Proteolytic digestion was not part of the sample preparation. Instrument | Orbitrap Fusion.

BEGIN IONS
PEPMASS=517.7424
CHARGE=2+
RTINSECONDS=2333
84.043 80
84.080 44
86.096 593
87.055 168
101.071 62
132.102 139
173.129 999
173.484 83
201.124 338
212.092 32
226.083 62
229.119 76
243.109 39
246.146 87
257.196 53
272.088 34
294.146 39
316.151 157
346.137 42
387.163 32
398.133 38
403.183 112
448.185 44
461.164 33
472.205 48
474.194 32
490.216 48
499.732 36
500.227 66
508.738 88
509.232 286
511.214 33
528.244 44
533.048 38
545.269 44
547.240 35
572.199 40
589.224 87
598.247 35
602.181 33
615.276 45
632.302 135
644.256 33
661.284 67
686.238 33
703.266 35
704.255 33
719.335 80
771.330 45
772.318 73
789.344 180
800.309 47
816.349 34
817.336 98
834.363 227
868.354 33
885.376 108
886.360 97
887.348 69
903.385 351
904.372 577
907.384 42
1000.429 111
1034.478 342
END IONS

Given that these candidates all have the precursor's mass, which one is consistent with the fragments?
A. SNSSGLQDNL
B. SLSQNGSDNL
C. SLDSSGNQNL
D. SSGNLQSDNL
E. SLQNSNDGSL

Which one? C, SLDSSGNQNL.

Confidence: 0.99
Marked peaks: y1 (132.102), y2 (246.146), y5 (545.269), y6 (632.302), y7 (719.335), y8 (834.363), b2 (201.124), b3 (316.151), b4 (403.183), b5 (490.216), b6 (547.240), b7 (661.284), b8 (789.344), b9 (903.385), y2-17 (229.119), y5-17 (528.244), y6-17 (615.276), y8-18 (816.349), y8-17 (817.336), b5-18 (472.205), b7-17 (644.256), b8-18 (771.330), b8-17 (772.318), b9-18 (885.376), b9-17 (886.360), a2 (173.129), prec-18(2+) (508.738), prec-17(2+) (509.232), prec (1034.478), int(NQ) (243.109), int(SSGN) (346.137), int(SGNQ) (387.163), Imm-Q-17 (84.043), Imm-L/I (86.096), Imm-N (87.055), Imm-Q (101.071)